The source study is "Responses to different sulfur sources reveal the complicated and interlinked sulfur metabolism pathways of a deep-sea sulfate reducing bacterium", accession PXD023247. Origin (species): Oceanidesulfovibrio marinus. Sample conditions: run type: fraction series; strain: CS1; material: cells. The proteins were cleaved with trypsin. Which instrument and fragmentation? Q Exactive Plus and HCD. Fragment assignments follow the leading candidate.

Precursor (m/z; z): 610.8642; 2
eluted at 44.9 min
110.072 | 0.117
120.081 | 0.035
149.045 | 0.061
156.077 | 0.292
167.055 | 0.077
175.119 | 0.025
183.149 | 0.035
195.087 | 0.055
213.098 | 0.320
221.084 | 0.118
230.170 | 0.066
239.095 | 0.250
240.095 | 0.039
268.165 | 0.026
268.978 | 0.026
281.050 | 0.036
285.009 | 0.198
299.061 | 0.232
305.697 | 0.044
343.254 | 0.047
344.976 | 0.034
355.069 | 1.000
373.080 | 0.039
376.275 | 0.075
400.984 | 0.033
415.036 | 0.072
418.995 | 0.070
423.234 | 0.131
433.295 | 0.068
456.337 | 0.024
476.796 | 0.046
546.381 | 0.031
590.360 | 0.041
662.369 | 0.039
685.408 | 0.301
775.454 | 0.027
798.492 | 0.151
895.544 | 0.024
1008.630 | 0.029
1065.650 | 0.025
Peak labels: 110.072 = H immonium, 156.077 = y1, 195.087 = y2-H2O, 213.098 = y2, 230.170 = intact tag, 268.165 = int PIG, 343.254 = b1, 423.234 = y4, 456.337 = b2, 685.408 = b4, 798.492 = b5, 895.544 = b6, 1008.630 = b7, 1065.650 = b8
ID: (tmt)-ILNDIPIGH (confidence 0.99)
Formula: C53[13C]4H94N13[15N]O15
Explained intensity: 37%
Bonds covered: 7 of 8
Protein: Flagellar biosynthesis protein FlgA (DQK91_14345, A0A6P1ZDE8)
Species: Oceanidesulfovibrio marinus
Measured neutral mass: 1219.714 Da
Peptide ends: one end was not made by the enzyme